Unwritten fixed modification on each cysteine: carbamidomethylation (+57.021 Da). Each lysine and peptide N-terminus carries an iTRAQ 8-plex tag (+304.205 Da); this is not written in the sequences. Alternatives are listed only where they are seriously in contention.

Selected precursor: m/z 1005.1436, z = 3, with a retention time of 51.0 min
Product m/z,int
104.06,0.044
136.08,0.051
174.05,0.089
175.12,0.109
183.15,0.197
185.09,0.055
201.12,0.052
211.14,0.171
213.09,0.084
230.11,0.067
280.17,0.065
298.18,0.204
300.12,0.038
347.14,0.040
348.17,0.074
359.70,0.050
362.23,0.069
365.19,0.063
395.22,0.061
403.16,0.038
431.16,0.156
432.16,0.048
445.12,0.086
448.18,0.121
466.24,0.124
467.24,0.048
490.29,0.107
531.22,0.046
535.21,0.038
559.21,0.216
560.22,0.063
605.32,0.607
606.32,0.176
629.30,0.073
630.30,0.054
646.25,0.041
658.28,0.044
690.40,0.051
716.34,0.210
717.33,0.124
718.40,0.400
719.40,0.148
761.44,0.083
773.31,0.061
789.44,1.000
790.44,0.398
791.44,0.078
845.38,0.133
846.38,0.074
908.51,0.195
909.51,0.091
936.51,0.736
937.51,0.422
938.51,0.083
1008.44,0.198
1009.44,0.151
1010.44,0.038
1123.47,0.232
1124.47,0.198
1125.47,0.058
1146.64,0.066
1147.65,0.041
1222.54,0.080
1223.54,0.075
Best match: unidentified
Neutral mass: 3012.409 Da

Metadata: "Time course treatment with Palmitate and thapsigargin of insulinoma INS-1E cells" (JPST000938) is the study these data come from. The sample derives from Rattus rattus. Recorded for this sample: material: INS-1E insulinoma cells; strain: INS-1E. The peptides result from digestion with trypsin. Which instrument and fragmentation? LTQ Orbitrap Velos and HCD. Fragment m/z values are accurate only to about 0.5.